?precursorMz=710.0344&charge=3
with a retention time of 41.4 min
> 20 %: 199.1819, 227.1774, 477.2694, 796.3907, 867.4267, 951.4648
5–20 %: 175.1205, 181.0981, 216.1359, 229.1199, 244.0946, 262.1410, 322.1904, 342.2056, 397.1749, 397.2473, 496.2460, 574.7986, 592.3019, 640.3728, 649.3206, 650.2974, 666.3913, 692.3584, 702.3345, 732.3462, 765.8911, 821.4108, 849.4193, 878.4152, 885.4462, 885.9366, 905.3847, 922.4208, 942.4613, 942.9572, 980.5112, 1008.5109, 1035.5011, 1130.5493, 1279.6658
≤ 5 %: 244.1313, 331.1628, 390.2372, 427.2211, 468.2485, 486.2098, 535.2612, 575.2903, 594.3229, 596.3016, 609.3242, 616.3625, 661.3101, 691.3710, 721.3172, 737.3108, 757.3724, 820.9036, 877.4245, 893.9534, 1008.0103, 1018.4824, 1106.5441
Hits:
1. LIDQQNHNK[Carbamidomethyl]IAFGDSKDK, likely
2. LIDQQNH[Carbamidomethyl]NKIAFGDSKDK, unlikely
Positional isomers that this scan does not fully resolve.
Measured neutral mass: 2127.081 Da
Assigned peaks, assuming the first: 262.1410 y2 +DK, 390.2372 y3 +K, 477.2694 y4 +S, 592.3019 y5 +D, 649.3206 y6 +G, 796.3907 y7 +F, 867.4267 y8 +A, 980.5112 y9 +I, 1279.6658 y11 +NK[Carbamidomethyl], 765.8911 y13 2+ +NH, 893.9534 y15 2+ +QQ, 596.3016 y15 3+, 951.4648 y16 2+ +D, 1008.0103 y17 2+ +I, 227.1774 b2 +LI, 342.2056 b3 +D, 849.4193 b7, 574.7986 b9 2+ +NK[Carbamidomethyl], 244.1313 y2-H2O, 757.3724 y13-NH3 2+, 821.4108 y14-NH3 2+, 885.4462 y15-NH3 2+, 942.4613 y16-H2O 2+, 942.9572 y16-NH3 2+, 199.1819 a2, 216.1359 SK internal, 229.1199 ID internal, 244.0946 DQ internal, 331.1628 DSK internal, 1008.5109 y17 2+ iso1

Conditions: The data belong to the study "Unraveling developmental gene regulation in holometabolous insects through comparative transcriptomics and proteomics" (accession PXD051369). Species sampled: Bombyx mori. Sample conditions: material: whole animal; time: egg, freshly laid (white); stage: egg. Peptides were generated by digestion with trypsin. Acquired on Orbitrap Exploris 480 with HCD.